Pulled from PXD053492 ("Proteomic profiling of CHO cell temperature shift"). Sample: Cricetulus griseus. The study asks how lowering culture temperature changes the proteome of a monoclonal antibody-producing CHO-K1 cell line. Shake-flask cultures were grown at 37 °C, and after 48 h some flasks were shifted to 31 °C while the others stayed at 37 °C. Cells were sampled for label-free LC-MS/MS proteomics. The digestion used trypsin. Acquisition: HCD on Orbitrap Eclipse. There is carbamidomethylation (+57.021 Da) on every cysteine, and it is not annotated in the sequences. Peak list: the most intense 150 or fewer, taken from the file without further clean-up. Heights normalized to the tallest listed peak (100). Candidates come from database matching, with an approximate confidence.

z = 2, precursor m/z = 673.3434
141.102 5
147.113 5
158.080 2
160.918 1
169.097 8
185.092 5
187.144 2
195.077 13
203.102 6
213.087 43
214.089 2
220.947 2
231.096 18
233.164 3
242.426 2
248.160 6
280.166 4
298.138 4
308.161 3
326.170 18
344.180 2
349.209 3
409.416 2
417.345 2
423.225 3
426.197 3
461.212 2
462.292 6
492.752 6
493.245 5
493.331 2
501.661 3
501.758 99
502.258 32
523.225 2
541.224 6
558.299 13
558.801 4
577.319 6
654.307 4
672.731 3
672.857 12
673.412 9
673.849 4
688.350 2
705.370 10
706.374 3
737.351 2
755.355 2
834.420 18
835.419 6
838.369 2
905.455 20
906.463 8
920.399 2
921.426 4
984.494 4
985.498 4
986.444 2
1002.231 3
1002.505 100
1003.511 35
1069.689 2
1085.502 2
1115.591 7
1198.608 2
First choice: ETLPAEQDLTTK (prob. 0.99)
Modified residues: none; Formula: C57H96N14O23; Monoisotopic mass: 1344.6773 Da; Precursor mass error: -3.7 ppm; Explained intensity: 84%; Bonds covered: 10 of 11; Protein's organism: Cricetulus griseus; Precursor neutral mass: 1344.672 Da; Order not fixed by the main ion series: E1-T2
Labelled peaks:
- internal-PA-CO, 141.10
- y1+, 147.11
- internal-PA, 169.10
- a2+, 203.10
- b2-H2O+, 213.09
- b2-H2O+ iso1, 214.09
- b2+, 231.10
- y2+, 248.16
- internal-PAE, 298.14
- b3-H2O+, 326.17
- b3+, 344.18
- y3+, 349.21
- b4-H2O+, 423.23
- internal-PAEQ, 426.20
- y4+, 462.29
- y9-H2O++, 492.75
- y9-NH3++, 493.25
- y9++, 501.76
- y9++ iso1, 502.26
- internal-PAEQD, 541.22
- y10++, 558.30
- y10++ iso1, 558.80
- y5+, 577.32
- internal-PAEQDL, 654.31
- y6-NH3+, 688.35
- y6+, 705.37
- y6+ iso1, 706.37
- y7+, 834.42
- y7+ iso1, 835.42
- y8+, 905.46
- y8+ iso1, 906.46
- y9-H2O+, 984.49
- y9-H2O+ iso1, 985.50
- y9+, 1002.51
- y9+ iso1, 1003.51
- y10+, 1115.59